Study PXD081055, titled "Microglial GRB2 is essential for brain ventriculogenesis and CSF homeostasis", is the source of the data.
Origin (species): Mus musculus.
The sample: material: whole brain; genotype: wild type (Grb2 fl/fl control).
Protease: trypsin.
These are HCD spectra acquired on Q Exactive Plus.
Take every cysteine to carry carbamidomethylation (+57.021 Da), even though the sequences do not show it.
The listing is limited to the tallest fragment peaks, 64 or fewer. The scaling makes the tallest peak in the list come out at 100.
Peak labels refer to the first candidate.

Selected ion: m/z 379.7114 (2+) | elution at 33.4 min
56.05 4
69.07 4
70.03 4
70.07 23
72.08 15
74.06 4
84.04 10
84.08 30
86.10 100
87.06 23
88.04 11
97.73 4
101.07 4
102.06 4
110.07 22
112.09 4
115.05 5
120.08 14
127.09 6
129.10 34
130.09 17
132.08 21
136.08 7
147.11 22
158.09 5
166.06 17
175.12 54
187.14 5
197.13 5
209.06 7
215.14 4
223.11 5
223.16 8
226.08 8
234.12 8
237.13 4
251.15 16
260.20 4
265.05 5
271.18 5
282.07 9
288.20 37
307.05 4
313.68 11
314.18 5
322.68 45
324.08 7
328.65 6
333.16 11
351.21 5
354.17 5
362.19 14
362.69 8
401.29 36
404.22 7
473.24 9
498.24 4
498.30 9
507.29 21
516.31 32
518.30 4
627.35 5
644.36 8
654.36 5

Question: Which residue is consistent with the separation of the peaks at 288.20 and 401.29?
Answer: Difference 113.09, in line with leucine or isoleucine (L/I) (residue mass 113.08).

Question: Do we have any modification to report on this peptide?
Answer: No modifications to list.

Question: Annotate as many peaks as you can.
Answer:
175.12 → y1 +R
288.20 → y2 +L
401.29 → y3 +I
516.31 → y4 +D
158.09 → y1-NH3
271.18 → y2-NH3
498.30 → y4-H2O
226.08 → b3-NH3
101.07 → a2
86.10 → L/I immonium
87.06 → N immonium
88.04 → D immonium
112.09 → R-NH3 immonium

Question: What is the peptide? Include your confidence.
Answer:
#1 GANDILR	0.95